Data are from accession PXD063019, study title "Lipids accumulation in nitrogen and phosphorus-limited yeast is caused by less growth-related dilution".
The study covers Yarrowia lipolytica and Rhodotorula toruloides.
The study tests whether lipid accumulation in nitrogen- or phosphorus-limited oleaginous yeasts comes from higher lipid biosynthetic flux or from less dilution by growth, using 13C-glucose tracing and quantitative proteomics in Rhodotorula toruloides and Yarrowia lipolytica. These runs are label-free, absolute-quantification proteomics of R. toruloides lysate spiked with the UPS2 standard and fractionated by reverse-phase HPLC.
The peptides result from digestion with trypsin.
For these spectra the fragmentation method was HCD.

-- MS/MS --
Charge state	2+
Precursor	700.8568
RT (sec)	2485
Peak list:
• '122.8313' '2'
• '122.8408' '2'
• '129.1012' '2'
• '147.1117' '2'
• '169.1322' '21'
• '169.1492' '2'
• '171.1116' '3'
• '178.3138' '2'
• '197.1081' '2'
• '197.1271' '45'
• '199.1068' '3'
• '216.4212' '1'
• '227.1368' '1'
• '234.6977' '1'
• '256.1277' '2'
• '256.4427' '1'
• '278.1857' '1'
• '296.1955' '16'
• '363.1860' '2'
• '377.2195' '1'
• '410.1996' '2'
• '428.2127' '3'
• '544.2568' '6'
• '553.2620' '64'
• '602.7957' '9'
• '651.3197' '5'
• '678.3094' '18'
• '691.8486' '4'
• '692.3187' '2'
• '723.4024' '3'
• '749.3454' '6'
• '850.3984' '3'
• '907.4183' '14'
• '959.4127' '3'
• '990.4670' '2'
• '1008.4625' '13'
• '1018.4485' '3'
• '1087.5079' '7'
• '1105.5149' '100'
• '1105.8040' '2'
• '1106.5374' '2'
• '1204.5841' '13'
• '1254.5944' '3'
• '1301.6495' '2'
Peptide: VPVPTGTAPSMSEK - 99%
Elemental formula: C60H101N15O21S | Error: -1.9 ppm | Matched intensity: 92% | Bond coverage: 10 of 13 | Observed mass: 1399.699 Da
Explained peaks: 129.10 y1-18, 147.11 y1, 169.13 a2, 171.11 int PT-28, 197.13 b2, 199.11 int PT, 256.13 int PTG, 278.19 b3-18, 296.20 b3, 363.19 y3, 428.21 int PTGTA, 544.26 y11-18^2, 553.26 y11^2, 602.80 y12^2, 651.32 y13^2, 678.31 y6, 691.85 prec-18^2, 723.40 b8, 749.35 y7, 850.40 y8, 907.42 y9, 1008.46 y10, 1087.51 y11-18, 1105.51 y11, 1204.58 y12, 1254.59 b13, 1301.65 y13